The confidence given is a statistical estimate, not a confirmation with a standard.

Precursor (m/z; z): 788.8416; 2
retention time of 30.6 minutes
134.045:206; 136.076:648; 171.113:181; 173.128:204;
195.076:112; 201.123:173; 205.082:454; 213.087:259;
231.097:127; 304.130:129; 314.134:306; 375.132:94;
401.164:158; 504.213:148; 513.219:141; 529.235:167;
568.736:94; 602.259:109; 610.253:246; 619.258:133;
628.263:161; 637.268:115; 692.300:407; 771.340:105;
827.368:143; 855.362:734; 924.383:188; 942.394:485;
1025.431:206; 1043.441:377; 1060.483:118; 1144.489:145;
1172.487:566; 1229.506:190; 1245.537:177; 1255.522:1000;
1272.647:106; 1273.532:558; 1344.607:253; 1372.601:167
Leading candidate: ERNEYYSTETVAD - high, 99%
Mods: none
Chemical formula: C66H97N17O28
Theoretical neutral mass: 1575.6689 Da
Error: -0.2 ppm
Share of listed intensity explained: 80%
Bond coverage: 9 of 12
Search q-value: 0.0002
Observed mass: 1575.669 Da
Order taken from the database: E1-E4
Fragment annotation: 134.05 = y1, 205.08 = y2, 529.24 = b4, 692.30 = b5, 855.36 = b6, 942.39 = b7, 1043.44 = b8, 1172.49 = b9, 1273.53 = b10, 637.27 = b10++, 1372.60 = b11, 924.38 = b7-H2O, 1025.43 = b8-H2O, 513.22 = b8-H2O++, 1255.52 = b10-H2O, 628.26 = b10-H2O++, 827.37 = a6, 1144.49 = a9, 1245.54 = a10, 1344.61 = a11, 171.11 = int VA, 173.13 = int TV-CO, 201.12 = int TV, 213.09 = int TE-H2O, 231.10 = int TE, 136.08 = immonium Y

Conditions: Sample details: organism: Metallosphaera javensis; material: whole cells; treatment: none (host monoculture). Peptides were generated by digestion with trypsin. Mass spectrometer: Orbitrap Exploris 480. Fragmentation method: HCD.